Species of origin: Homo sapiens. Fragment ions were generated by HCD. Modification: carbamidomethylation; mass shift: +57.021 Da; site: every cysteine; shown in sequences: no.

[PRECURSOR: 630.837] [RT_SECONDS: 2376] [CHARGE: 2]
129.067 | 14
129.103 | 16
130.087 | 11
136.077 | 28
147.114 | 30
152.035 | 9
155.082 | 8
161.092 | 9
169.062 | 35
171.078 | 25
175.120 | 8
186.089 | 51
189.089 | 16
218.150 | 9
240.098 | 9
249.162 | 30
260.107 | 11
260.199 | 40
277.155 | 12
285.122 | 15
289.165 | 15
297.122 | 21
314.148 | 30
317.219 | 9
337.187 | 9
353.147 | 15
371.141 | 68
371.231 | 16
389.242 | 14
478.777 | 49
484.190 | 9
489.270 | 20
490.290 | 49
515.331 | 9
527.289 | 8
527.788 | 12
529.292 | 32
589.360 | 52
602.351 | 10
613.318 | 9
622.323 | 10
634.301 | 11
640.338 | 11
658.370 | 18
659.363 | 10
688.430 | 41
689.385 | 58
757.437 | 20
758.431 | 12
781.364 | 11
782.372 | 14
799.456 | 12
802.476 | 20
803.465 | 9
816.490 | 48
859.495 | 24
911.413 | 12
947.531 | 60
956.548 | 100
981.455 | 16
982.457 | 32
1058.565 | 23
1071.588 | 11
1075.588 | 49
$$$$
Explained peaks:
129.103 y1-H2O
130.087 y1-NH3
147.114 y1
169.062 b2-NH3
186.089 b2
260.107 QM internal
260.199 y2
297.122 b3-NH3
314.148 b3
371.231 y3-H2O
389.242 y3
490.290 y4
529.292 y9-H2O++
589.360 y5
622.323 parent-NH3++
688.430 y6
799.456 y7-NH3
816.490 y7
947.531 y8
1058.565 y9-NH3
1075.588 y9
Interpretation: GQQMQVVTELK
Chance of being right: 99%
Formula: C53H93N15O18S
Protein match: Homeobox protein PKNOX1 (PKNOX1, P55347)